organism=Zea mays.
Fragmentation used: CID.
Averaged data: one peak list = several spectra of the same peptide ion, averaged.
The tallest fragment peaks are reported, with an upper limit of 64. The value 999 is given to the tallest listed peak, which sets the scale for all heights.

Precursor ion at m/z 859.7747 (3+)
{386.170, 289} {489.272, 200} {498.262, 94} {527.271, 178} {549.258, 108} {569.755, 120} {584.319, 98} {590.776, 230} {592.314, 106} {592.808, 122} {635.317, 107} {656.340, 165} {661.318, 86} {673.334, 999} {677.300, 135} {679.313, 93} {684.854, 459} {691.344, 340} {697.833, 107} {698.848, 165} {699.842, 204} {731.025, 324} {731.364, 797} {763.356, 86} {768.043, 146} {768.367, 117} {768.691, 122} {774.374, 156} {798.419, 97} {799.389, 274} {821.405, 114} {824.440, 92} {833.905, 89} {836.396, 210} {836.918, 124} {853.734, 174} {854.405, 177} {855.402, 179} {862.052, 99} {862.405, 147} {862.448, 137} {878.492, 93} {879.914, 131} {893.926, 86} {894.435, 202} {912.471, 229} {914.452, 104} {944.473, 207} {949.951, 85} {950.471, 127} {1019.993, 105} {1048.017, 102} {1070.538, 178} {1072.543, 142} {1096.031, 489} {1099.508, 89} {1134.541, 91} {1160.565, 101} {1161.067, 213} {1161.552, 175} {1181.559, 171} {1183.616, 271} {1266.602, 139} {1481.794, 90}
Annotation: 489.272: y4+; 691.344: y5+; 854.405: y6+; 1266.602: y10+; 697.833: y11++; 799.389: b7+; 912.471: b8+; 1070.538: b10+; 1183.616: b11+; 1481.794: b14+; 673.334: y5-H2O+; 836.396: y6-H2O+; 774.374: y13-NH3++; 855.402: y6+ 13C
Rank 1: VPYDPNLITGIQGLNQYW(+15.99)SNIR
Confidence: 90%
Next best: n/a
Calculated mass: 2576.3023 Da
Matched intensity: 30%
Cleavages seen: 9 of 21